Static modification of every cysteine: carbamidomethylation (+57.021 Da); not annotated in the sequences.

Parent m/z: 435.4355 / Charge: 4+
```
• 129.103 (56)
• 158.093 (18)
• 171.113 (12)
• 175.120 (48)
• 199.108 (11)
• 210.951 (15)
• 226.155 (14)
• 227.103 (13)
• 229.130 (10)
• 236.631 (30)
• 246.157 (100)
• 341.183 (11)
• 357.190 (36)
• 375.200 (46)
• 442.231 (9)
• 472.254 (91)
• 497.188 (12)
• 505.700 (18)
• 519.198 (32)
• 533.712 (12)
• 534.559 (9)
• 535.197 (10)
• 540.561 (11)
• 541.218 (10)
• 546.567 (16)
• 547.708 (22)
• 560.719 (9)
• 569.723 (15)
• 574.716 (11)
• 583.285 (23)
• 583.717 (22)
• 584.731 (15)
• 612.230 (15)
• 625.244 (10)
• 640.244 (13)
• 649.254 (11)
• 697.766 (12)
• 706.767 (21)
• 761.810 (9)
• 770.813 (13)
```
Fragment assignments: 158.093 [y_1-NH3], 171.113 [a_2], 175.120 [y_1], 199.108 [b_2], 226.155 [internal PK], 227.103 [internal EP], 229.130 [y_2-NH3], 236.631 [y_4++], 246.157 [y_2], 341.183 [internal PKD], 357.190 [y_3-H2O], 375.200 [y_3], 442.231 [b_4], 472.254 [y_4], 497.188 [y_8-NH3++], 505.700 [y_8++], 541.218 [y_9++], 546.567 [y_14+++], 560.719 [b_10-H2O++], 569.723 [b_10++], 583.285 [y_5-H2O], 584.731 [y_10++], 625.244 [b_11-H2O++], 640.244 [y_11-H2O++], 649.254 [y_11++], 697.766 [y_12-H2O++], 706.767 [y_12++], 761.810 [y_13-H2O++], 770.813 [y_13++]
Ranking:
1. TPKDESANQEEPEAR plus a calcium ion in place of two protons (+37.947 Da), site not determined	90%
Source protein: Vasodilator-stimulated phosphoprotein (VASP, P50552)
Protein positions: 284-298
Observed mass: 1737.713 Da

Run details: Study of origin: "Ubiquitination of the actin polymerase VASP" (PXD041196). The sample analysed here came from Homo sapiens. The sample was digested using trypsin. MS2 spectra: HCD, acquired on Q Exactive HF.